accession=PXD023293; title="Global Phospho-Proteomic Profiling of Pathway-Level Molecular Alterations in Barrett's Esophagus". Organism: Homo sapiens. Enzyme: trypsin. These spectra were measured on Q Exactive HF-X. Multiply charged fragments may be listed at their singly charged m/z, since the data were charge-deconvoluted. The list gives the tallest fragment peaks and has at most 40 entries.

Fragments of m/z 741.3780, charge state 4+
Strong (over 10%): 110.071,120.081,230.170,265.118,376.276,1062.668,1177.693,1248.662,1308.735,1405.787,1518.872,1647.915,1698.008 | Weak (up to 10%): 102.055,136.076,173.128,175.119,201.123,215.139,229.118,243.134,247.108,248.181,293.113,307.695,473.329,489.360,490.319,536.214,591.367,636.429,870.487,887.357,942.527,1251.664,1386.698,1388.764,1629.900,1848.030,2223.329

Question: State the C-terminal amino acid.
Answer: K, lysine.

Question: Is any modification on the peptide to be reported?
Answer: Yes, report a TMT 6/10/11-plex tag on K19 and a TMT 6/10/11-plex tag on K22.

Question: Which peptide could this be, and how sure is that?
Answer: EYFGGFGEVESIELPMDNK(+229.16)TNK(+229.16) (99%)

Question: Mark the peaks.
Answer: 102.055 [a1] | 120.081 [imm. F] | 136.076 [imm. Y] | 173.128 [internal-SI-CO] | 201.123 [internal-SI] | 215.139 [internal-IE-CO] | 229.118 [internal-EV] | 230.170 [cleaved tag] | 243.134 [internal-IE] | 265.118 [a2] | 293.113 [b2] | 376.276 [y1] | 490.319 [y2] | 536.214 [b5-H2O] | 591.367 [y3] | 887.357 [b8] | 1062.668 [y5] | 1177.693 [y6] | 1308.735 [y7] | 1388.764 [y8-NH3] | 1405.787 [y8] | 1518.872 [y9] | 1629.900 [y10-H2O] | 1647.915 [y10] | 1848.030 [y12]

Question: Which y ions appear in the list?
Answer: y1, y2, y3, y5, y6, y7, y8, y9, y10 and y12.

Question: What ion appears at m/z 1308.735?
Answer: m/z 1308.735 represents y7, namely the last 7 residues (MDNKTNK), charge 1+.